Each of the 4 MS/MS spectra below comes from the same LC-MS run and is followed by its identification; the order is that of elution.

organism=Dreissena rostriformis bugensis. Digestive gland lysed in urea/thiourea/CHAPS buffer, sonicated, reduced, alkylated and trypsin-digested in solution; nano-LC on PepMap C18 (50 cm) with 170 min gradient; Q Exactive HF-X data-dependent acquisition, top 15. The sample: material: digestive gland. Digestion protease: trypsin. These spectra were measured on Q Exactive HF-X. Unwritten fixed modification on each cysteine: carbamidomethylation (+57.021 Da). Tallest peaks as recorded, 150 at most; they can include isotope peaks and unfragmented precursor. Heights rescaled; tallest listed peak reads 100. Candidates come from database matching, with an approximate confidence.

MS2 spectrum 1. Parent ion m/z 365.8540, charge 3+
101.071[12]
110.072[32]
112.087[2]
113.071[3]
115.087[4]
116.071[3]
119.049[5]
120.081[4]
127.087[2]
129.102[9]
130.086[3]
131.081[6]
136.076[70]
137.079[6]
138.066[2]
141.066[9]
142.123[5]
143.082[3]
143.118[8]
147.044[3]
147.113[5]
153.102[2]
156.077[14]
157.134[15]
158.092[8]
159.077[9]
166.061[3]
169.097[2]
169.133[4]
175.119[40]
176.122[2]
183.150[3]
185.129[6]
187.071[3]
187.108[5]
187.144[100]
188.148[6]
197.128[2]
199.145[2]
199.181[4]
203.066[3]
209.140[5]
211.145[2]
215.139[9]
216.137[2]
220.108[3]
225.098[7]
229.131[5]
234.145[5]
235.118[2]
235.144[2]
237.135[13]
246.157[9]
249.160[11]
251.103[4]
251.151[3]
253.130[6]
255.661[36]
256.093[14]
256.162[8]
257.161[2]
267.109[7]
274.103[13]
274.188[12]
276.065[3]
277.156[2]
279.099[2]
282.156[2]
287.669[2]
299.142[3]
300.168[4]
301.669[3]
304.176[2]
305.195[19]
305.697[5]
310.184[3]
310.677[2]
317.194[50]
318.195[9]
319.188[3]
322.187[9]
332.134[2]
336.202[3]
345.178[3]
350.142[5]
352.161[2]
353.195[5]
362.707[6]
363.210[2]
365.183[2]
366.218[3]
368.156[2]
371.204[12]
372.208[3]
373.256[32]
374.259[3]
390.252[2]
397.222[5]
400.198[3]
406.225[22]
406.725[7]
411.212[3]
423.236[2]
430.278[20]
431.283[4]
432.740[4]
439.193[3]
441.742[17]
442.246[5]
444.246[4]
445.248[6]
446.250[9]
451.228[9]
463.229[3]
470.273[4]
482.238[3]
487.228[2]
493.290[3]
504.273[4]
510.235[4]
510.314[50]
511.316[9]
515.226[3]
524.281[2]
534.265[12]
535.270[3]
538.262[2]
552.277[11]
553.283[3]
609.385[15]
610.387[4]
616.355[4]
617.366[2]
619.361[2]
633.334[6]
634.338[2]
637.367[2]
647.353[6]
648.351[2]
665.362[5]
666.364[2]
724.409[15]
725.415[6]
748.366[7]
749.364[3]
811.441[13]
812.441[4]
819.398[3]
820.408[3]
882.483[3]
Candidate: YLADYVHSK (near certain, 99%)
Intensity explained: 16% | Protein match: Alpha-galactosidase (DPMN_115465, A0A9D4QSY0)
Identified fragments:
147.113: y1
234.145: y2
371.204: y3
470.273: y4
633.334: y5
748.366: y6
819.398: y7
277.156: b2
129.102: y1-18
130.086: y1-17
216.137: y2-18
353.195: y3-18
249.160: a2
110.072: imm. H
136.076: imm. Y
137.079: imm. Y iso1
372.208: y3 iso1
634.338: y5 iso1
749.364: y6 iso1
820.408: y7 iso1
Probable second peptide in the scan: TLASDVHVVR [z=3] - y1 175.119, b2 215.139, y2 274.188, y3 373.256, y4 510.314, y5 609.385, y6 724.409, y7 811.441, y8 882.483

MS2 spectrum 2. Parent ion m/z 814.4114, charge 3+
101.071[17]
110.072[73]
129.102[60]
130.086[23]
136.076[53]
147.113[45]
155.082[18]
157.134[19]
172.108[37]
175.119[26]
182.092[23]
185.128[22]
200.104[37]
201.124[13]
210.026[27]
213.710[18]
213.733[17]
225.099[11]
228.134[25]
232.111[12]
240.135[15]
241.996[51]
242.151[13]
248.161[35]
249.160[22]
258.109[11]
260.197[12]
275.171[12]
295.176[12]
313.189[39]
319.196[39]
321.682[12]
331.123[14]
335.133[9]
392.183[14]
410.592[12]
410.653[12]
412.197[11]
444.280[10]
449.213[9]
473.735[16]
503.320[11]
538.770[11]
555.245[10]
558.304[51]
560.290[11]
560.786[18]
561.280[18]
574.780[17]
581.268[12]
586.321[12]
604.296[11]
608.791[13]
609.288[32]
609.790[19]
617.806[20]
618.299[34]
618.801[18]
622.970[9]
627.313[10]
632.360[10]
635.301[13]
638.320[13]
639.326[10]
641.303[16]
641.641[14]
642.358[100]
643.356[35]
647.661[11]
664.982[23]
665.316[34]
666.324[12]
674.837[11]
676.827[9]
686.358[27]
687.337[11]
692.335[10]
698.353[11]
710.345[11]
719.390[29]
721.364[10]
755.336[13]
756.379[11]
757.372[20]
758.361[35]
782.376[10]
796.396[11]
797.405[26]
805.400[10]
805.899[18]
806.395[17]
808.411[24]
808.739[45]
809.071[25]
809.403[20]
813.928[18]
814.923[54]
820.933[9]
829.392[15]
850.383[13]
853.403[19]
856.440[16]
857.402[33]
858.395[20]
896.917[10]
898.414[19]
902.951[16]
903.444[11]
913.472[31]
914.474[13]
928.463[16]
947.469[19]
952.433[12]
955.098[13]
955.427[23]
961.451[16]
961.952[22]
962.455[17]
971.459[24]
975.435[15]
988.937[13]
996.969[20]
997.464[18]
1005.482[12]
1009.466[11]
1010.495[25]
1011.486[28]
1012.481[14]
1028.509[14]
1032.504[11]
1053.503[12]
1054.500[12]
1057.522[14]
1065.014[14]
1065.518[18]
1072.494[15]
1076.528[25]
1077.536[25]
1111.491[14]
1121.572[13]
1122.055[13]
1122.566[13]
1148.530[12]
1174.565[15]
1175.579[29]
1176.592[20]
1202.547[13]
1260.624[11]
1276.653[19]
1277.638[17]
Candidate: QAISTHYNLHSLYGHSEAIATK (near certain, 99%)
Intensity explained: 46% | Protein match: P-type domain-containing protein (DPMN_025947, A0A9D4LRZ4)
Identified fragments:
147.113: y1
248.161: y2
319.196: y3
503.320: y5
632.360: y6
719.390: y7
856.440: y8
913.472: y9
1076.528: y10
538.770: y10(2+)
1276.653: y12
820.933: y15(2+)
1065.014: y19(2+)
710.345: y19(3+)
1121.572: y20(2+)
200.104: b2
313.189: b3
638.320: b6
1028.509: b9
1005.482: b18(2+)
129.102: y1-18
130.086: y1-17
698.353: y13-18(2+)
182.092: b2-18
295.176: b3-18
898.414: b8-17
449.213: b8-18(2+)
1010.495: b9-18
1011.486: b9-17
1148.530: b10-17
574.780: b10-17(2+)
617.806: b11-18(2+)
618.299: b11-17(2+)
674.837: b12-17(2+)
756.379: b13-17(2+)
853.403: b15-17(2+)
896.917: b16-17(2+)
961.451: b17-17(2+)
996.969: b18-17(2+)
1053.503: b19-17(2+)
101.071: a1
172.108: a2
808.411: prec-18(3+)
808.739: prec-17(3+)
157.134: AI-28 internal
185.128: AI internal
201.124: IS internal
225.099: HS internal
228.134: NL internal
110.072: imm. H
136.076: imm. Y
618.801: b11-17(2+) iso1
639.326: b6 iso1
809.071: prec-17(3+) iso1
809.403: prec-17(3+) iso2
914.474: y9 iso1
961.952: b17-17(2+) iso1
962.455: b17-17(2+) iso2
997.464: b18-17(2+) iso1
1012.481: b9-17 iso1
1065.518: y19(2+) iso1
1077.536: y10 iso1

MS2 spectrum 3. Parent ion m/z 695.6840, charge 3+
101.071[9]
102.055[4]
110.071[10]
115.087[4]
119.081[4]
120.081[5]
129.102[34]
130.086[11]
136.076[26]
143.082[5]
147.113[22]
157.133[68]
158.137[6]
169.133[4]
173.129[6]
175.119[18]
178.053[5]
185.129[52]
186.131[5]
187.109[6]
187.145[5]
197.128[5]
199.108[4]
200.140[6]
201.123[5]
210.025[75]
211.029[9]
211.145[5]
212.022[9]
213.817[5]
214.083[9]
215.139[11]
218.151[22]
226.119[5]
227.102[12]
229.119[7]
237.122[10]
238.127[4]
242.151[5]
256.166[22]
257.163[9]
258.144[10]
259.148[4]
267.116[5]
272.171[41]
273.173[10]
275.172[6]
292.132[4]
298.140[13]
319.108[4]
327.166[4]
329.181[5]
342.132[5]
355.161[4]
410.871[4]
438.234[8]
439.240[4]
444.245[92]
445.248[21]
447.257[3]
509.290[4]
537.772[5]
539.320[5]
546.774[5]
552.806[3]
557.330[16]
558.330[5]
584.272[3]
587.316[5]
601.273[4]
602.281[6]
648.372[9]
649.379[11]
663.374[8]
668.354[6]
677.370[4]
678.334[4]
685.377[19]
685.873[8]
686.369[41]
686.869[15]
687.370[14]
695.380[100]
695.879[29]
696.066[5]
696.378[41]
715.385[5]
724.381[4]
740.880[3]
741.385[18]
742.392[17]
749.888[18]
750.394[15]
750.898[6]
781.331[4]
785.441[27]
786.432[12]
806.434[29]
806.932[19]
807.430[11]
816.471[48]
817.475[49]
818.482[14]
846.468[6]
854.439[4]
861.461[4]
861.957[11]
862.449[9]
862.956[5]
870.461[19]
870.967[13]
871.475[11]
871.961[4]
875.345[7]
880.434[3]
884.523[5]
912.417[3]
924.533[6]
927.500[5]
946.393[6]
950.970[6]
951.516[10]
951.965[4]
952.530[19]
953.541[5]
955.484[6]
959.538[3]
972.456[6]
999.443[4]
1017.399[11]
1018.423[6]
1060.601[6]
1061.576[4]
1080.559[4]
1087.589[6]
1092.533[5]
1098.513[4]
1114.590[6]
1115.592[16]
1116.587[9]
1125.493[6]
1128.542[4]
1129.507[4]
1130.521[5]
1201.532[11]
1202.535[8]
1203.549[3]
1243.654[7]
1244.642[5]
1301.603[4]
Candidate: ALAASDKENGEDVVEIPEAK (near certain, 99%)
Intensity explained: 29% | Protein match: Enolase-phosphatase E1 (DPMN_088339, A0A9D4QWB2)
Identified fragments:
147.113: y1
218.151: y2
444.245: y4
557.330: y5
686.369: y6
785.441: y7
185.129: b2
256.166: b3
329.181: b7(2+)
1201.532: b12
601.273: b12(2+)
129.102: y1-18
130.086: y1-17
200.140: y2-18
201.123: y2-17
539.320: y5-18
157.133: a2
298.140: PEA internal
102.055: imm. E
158.137: a2 iso1
186.131: b2 iso1
445.248: y4 iso1
558.330: y5 iso1
687.370: y6 iso1
1202.535: b12 iso1

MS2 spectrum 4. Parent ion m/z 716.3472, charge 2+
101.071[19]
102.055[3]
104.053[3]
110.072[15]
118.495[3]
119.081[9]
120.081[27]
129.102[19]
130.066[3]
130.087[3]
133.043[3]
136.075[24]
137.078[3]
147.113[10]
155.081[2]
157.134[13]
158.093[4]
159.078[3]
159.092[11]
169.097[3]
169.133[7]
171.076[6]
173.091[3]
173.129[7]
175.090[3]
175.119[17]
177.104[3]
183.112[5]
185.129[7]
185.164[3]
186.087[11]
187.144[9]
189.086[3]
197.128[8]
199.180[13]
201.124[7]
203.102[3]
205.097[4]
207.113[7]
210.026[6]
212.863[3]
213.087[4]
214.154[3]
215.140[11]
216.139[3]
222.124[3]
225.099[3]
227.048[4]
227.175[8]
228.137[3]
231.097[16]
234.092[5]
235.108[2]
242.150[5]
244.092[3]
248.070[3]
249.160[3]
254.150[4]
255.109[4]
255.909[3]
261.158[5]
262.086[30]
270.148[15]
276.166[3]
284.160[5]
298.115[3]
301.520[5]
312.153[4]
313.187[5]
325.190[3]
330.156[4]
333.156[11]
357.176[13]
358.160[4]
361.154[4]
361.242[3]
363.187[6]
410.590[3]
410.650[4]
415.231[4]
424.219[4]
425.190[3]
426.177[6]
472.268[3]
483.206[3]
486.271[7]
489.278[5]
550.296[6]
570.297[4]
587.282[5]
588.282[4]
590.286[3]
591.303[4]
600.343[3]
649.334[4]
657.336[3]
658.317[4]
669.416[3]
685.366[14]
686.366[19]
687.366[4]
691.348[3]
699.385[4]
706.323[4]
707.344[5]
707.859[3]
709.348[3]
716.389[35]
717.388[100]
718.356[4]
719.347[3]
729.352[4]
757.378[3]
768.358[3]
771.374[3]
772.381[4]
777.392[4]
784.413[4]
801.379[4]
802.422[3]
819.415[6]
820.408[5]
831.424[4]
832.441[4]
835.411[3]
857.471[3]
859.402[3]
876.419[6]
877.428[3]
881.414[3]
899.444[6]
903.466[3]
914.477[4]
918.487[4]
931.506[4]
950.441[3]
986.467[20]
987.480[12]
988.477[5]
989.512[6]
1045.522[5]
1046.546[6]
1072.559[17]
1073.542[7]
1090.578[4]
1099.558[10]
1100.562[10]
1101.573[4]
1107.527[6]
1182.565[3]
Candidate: FGQLSQNSFFTR (very likely, 90%)
Intensity explained: 16% | Protein match: Protein TBATA (DPMN_026670, A0A9D4LVN2)
Identified fragments:
175.119: y1
276.166: y2
570.297: y4
657.336: y5
771.374: y6
899.444: y7
986.467: y8
1099.558: y9
205.097: b2
333.156: b3
158.093: y1-17
881.414: y7-18
757.378: b7-18
177.104: a2
707.344: prec-18(2+)
101.071: imm. Q
120.081: imm. F
1100.562: y9 iso1
1101.573: y9 iso2